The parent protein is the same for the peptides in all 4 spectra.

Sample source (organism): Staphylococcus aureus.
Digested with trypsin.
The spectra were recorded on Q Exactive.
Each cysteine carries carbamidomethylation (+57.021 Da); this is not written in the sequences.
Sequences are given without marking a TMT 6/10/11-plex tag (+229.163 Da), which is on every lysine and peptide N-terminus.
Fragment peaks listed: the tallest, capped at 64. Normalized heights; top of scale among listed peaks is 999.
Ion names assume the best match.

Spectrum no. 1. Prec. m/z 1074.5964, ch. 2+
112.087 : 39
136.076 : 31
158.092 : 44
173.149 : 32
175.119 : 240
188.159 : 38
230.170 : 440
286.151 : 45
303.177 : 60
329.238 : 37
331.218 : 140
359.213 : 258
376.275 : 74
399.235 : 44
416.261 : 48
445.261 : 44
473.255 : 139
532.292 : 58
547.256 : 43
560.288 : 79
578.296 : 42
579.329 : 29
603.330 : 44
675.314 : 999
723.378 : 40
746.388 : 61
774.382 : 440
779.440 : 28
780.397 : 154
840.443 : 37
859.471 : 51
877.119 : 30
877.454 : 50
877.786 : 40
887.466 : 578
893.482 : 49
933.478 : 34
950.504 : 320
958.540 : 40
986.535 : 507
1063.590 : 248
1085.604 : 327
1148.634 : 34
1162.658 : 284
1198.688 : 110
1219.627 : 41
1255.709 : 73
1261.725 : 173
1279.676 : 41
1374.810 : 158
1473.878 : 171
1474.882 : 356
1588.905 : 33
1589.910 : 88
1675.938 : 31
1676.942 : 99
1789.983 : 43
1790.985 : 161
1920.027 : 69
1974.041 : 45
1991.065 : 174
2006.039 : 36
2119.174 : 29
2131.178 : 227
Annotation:
112.087,immonium R-NH3
136.076,immonium Y
158.092,y1-NH3+
175.119,y1+
230.170,cleaved tag
286.151,y3-NH3+
303.177,y3+
331.218,a1+
359.213,b1+
399.235,y4-NH3+
416.261,y4+
445.261,a2+
473.255,b2+
532.292,y11++
560.288,b3+
579.329,y5+
675.314,b4+
723.378,y7+
746.388,a5+
774.382,b5+
780.397,y8+
859.471,a6+
887.466,b6+
893.482,y9+
933.478,y10-NH3+
950.504,y10+
958.540,a7+
986.535,b7+
1063.590,y11+
1085.604,b8+
1162.658,y12+
1198.688,b9+
1255.709,b10+
1261.725,y13+
1374.810,y14+
1473.878,y15+
1588.905,y16+
1675.938,y17+
1789.983,y18+
Shortlist:
1) ENSDVLVVIGIGGSYLGAR [99%]

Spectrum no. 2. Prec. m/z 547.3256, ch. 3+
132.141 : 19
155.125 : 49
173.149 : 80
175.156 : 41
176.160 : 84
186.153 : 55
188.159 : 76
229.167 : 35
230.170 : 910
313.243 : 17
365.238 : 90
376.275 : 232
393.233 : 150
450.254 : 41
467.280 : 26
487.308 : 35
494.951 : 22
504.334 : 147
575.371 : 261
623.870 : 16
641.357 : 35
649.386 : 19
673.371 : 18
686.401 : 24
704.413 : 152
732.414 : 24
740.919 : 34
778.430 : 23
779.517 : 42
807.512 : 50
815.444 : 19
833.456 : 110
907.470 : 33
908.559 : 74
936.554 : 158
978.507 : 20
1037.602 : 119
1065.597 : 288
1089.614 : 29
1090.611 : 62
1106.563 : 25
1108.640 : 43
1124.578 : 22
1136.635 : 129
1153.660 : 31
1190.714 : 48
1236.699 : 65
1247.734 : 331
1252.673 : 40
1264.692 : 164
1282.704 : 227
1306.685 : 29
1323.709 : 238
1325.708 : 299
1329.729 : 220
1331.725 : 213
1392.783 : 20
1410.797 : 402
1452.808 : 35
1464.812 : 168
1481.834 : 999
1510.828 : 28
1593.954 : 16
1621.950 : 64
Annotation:
230.170,cleaved tag
365.238,a1+
376.275,y1+
393.233,b1+
450.254,b2+
487.308,y2-NH3+
504.334,y2+
575.371,y3+
673.371,int. GKEE
686.401,y4-H2O+
704.413,y4+
779.517,a3+
807.512,b3+
815.444,y5-H2O+
833.456,y5+
908.559,a4+
936.554,b4+
1037.602,a5+
1065.597,b5+
1108.640,a6+
1136.635,b6+
1190.714,y6+
1236.699,a7+
1247.734,y7+
1264.692,b7+
Shortlist:
1) YGKEEAQK [99%]

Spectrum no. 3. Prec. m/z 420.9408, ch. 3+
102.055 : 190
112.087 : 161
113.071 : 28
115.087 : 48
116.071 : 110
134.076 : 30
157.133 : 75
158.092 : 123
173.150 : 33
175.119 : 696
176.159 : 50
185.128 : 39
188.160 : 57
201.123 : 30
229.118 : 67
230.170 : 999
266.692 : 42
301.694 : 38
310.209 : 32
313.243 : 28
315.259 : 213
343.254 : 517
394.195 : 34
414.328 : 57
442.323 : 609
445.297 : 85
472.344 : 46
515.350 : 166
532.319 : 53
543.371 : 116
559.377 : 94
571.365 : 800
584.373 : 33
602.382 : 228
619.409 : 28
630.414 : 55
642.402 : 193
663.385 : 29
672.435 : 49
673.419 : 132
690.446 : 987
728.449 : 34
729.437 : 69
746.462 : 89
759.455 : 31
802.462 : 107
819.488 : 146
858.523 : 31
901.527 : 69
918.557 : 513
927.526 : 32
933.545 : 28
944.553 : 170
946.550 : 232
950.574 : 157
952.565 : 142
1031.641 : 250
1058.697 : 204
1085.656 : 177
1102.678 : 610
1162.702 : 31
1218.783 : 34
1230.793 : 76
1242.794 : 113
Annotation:
102.055,immonium E
112.087,immonium R-NH3
158.092,y1-NH3+
175.119,y1+
201.123,int. VE-CO
229.118,int. VE
230.170,cleaved tag
266.692,y2++
301.694,y3-NH3++
310.209,y3++
315.259,a1+
343.254,b1+
414.328,a2+
442.323,b2+
445.297,int. SK
515.350,y2-NH3+
543.371,a3+
571.365,b3+
602.382,y3-NH3+
619.409,y3+
642.402,b4+
672.435,y4-H2O+
673.419,y4-NH3+
690.446,y4+
729.437,b5+
802.462,y5-NH3+
819.488,y5+
901.527,y6-NH3+
918.557,y6+
Shortlist:
1) IVEASKR [99%]

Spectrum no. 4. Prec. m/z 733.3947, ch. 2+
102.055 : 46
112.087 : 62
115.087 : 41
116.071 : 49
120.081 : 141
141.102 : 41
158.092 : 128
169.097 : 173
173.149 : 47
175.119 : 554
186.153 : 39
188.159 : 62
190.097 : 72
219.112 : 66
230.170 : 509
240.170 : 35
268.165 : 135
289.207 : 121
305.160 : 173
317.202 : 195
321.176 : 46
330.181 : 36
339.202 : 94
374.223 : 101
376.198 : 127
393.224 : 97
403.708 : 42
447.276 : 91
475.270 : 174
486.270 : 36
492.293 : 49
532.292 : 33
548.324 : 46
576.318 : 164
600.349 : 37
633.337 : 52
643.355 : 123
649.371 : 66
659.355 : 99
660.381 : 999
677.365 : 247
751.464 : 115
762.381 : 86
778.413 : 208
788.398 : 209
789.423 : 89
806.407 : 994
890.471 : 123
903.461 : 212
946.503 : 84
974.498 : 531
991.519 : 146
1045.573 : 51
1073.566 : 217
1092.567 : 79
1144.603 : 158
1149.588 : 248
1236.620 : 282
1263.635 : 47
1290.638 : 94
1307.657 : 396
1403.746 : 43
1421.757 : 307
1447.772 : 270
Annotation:
102.055,immonium E
112.087,immonium R-NH3
120.081,immonium F
141.102,int. PA-CO
158.092,y1-NH3+
169.097,int. PA
175.119,y1+
219.112,int. AF
230.170,cleaved tag
268.165,int. PAV
289.207,a1+
305.160,y2-NH3+
317.202,b1+
339.202,int. PAVA
374.223,b2+
376.198,y3-NH3+
393.224,y3+
447.276,a3+
475.270,b3+
486.270,int. PAVAF
492.293,y4+
548.324,a4+
576.318,b4+
643.355,y6-NH3+
649.371,a5+
659.355,b5-H2O+
660.381,y6+
677.365,b5+
778.413,a6+
788.398,b6-H2O+
789.423,y7+
806.407,b6+
890.471,y8+
903.461,b7+
946.503,a8+
974.498,b8+
991.519,y9+
1045.573,a9+
1073.566,b9+
1092.567,y10+
1144.603,b10+
1149.588,y11+
Shortlist:
1) SGTTTEPAVAFR [99%]

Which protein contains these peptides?
Glucose-6-phosphate isomerase (pgi, P64194).

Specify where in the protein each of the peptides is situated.
IVEASKR (62-68), ENSDVLVVIGIGGSYLGAR (71-89), SGTTTEPAVAFR (140-151), YGKEEAQK (161-168).

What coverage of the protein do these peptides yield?
Together they cover 46 out of 443 residues (10%).